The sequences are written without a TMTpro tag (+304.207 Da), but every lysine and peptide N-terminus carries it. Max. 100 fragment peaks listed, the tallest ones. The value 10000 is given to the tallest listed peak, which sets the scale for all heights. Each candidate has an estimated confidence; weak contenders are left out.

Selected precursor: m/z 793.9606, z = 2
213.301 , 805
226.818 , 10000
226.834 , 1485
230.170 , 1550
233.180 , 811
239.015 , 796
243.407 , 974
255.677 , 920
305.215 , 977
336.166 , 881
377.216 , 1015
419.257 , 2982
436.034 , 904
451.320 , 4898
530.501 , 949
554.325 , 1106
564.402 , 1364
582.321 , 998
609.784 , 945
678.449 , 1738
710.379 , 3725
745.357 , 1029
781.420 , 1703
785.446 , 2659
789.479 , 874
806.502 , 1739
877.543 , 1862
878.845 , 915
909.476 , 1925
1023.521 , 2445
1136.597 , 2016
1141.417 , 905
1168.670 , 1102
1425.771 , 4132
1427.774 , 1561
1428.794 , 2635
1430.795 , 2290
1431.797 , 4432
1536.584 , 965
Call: NYQAQNLK
P(correct): 0.99
Formula: C58[13C]14H117N15[15N]4O20
Monoisotopic mass: 1585.9073 Da
Backbone bonds with an ion: 7 of 7
Source protein: FHA domain-containing protein (Bd0474, Q6MQJ2)
Location: 577-584
Protein's organism: Bdellovibrio bacteriovorus
Observed mass: 1585.907 Da
Order not shown by the fragments: none
Ions assigned:
451.320	y1+
710.379	b3+
419.257	b1+
785.446	prec-NH3++
1023.521	b6+
1136.597	b7+
909.476	b5+
877.543	y5+
806.502	y4+
678.449	y3+
781.420	b4+
564.402	y2+
554.325	a2+
1168.670	y7+
582.321	b2+
305.215	cleaved tag
789.479	y4-NH3+

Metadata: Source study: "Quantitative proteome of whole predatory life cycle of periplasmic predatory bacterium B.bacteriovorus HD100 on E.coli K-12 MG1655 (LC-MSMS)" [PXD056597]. The sample derives from Bdellovibrio bacteriovorus HD100. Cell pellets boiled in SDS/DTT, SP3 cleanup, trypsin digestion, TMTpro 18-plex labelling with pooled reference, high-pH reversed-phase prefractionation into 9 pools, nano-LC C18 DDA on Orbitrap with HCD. Sample conditions: strain: HD100 and K-12 MG1655; material: cell pellet; genotype: wild type; medium: Ca/HEPES buffer. Proteins were subjected to digestion with trypsin. Acquisition instrument: Orbitrap Fusion Lumos.